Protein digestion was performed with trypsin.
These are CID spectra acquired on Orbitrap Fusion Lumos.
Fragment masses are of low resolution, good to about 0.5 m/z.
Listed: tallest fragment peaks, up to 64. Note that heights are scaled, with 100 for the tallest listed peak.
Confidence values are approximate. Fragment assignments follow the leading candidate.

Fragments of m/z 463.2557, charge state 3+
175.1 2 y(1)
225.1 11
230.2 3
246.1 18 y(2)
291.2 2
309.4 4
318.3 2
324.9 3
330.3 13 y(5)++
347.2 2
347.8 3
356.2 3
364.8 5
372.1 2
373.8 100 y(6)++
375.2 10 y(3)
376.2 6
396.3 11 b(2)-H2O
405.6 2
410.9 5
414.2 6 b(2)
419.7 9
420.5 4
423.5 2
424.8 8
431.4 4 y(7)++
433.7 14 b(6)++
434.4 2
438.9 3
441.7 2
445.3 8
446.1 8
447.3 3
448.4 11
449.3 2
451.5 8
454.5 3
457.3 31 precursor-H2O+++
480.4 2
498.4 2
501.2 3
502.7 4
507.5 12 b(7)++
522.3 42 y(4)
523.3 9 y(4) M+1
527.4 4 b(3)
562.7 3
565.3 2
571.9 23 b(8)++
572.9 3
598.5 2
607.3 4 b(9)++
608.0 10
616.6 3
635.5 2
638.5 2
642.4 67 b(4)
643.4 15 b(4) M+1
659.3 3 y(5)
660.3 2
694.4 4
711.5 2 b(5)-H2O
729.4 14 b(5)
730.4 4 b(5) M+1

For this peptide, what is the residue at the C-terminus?
R (arginine).

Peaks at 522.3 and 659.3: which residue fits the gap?
A difference of 137.0 is observed; it matches histidine (H), residue mass 137.1.

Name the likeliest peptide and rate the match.
1) (tmt)-ALIDSHFEAR	secure, 99%

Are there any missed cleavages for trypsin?
There are none.

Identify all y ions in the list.
y1, y2, y3, y4, y5, y6 and y7.

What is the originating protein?
Troponin T, fast skeletal muscle (Tnnt3, Q9QZ47), residues 87 to 96.